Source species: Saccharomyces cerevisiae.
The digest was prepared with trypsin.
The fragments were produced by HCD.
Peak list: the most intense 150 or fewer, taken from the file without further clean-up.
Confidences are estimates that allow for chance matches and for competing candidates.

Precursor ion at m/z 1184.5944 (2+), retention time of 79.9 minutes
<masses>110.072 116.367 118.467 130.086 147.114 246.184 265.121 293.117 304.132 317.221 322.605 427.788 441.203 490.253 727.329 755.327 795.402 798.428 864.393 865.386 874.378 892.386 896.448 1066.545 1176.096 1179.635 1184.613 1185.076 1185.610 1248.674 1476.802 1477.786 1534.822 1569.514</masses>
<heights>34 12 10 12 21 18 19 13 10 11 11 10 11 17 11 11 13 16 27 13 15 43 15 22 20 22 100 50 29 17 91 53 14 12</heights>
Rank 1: EYLSDFHPSILGLTGTFDEVK [high, 99%]
Modified residues: none; Molecular formula: C109H162N24O35; Precursor mass error: +4.6 ppm; Matched intensity: 55%; Cleavages seen: 10 of 20; Protein: Protein SCO1, mitochondrial (SCO1, P23833); Residues: 193-213; Order not shown by the fragments: E1-Y2, L3-F6, P8-I10, G12-L13, G15-F17, D18-E19
Ions assigned: imm(H) = 110.07; y1-NH3 = 130.09; y1 = 147.11; y2 = 246.18; a2 = 265.12; b2 = 293.12; y4 = 490.25; a6 = 727.33; b6 = 755.33; y7 = 795.40; y15-H2O++ = 798.43; a7 = 864.39; b7-H2O = 874.38; b7 = 892.39; y8 = 896.45; y10 = 1066.55; p-NH3++ = 1176.10; y11 = 1179.64; y14 = 1476.80